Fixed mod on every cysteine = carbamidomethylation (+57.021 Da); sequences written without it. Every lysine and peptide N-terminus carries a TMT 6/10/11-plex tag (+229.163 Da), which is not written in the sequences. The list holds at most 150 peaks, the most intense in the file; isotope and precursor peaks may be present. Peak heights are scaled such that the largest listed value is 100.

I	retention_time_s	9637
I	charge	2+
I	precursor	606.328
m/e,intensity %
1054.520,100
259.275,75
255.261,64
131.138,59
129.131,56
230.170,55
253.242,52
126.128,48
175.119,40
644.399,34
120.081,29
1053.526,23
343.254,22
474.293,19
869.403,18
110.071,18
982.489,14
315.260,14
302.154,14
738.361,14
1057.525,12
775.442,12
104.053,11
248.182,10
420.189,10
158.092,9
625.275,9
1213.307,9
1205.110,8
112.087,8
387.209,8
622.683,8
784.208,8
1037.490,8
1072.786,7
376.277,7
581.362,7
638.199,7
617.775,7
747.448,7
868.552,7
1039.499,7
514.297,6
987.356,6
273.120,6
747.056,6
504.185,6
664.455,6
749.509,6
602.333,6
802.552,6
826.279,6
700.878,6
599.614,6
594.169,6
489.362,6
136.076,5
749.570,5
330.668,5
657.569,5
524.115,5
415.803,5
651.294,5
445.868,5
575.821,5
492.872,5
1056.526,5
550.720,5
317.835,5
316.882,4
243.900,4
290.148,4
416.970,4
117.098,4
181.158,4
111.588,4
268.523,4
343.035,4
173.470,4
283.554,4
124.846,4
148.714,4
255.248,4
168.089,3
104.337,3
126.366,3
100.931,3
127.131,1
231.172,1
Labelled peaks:
175.119  y1+ +R
290.148  y2+ +D
625.275  y5+ +GMF
738.361  y6+ +I
869.403  y7+ +M
343.254  b1+ +L
474.293  b2+ +M
644.399  b4+ +IG
775.442  b5+ +M
158.092  y1-NH3+
273.120  y2-NH3+
420.189  y3-NH3+
315.260  a1+
747.448  a5+
302.154  int(MIG)
104.053  Imm-M
112.087  Imm-R-NH3
120.081  Imm-F
230.170  whole tag
126.128  tag reporter
127.131  tag reporter
129.131  tag reporter
131.138  tag reporter
231.172  whole tag isotope
Candidate: LMIGMFDR
Estimated confidence: confident, 99%
Calculated monoisotopic mass: 1210.6405 Da
Share of listed intensity explained: 43%
Bond coverage: 7 of 7
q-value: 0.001
Organism: Mytilus galloprovincialis
Precursor neutral mass: 1210.641 Da
Residues the ladder does not order: none

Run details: The analysed material came from Mytilus galloprovincialis. Conditions of this sample: run type: fraction series; material: gills; mixed conditions: control, solvent control (acetone) and TDCPP 10 µg/L at 7 and 28 days; extract: high pH reversed-phase peptide fraction; fraction: fraction 8. The peptides come from proteins digested with trypsin. MS used: LTQ Orbitrap Elite.